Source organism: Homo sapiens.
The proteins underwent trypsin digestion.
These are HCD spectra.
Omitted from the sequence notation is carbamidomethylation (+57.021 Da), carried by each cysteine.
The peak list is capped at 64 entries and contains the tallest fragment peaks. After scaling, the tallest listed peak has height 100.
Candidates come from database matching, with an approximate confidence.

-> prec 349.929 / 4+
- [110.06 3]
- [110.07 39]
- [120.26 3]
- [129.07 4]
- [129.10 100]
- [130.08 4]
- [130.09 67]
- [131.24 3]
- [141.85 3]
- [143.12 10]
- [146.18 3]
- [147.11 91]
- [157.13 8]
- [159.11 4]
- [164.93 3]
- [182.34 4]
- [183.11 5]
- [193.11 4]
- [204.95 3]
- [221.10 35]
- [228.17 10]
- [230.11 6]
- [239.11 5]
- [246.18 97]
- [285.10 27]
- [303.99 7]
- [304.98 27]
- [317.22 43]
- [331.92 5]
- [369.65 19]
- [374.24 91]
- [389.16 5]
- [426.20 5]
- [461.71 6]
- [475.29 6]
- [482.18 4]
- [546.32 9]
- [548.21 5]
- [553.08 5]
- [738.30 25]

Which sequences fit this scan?
M[Oxidation]HSQTHLATGAVK
Estimated probability: 99%

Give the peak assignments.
{"147.11": "y1", "246.18": "y2", "317.22": "y3", "159.11": "y3²⁺", "374.24": "y4", "475.29": "y5", "546.32": "y6", "285.10": "b2", "738.30": "b6", "369.65": "b6²⁺", "426.20": "b7²⁺", "461.71": "b8²⁺", "129.10": "y1-H2O", "130.09": "y1-NH3", "228.17": "y2-H2O", "221.10": "b2-CH4SO", "482.18": "b4-H2O", "129.07": "int GA", "230.11": "int QT", "239.11": "int TH", "110.07": "immonium H"}

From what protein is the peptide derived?
IQ domain-containing protein N (IQCN, Q9H0B3), residues 716 to 728.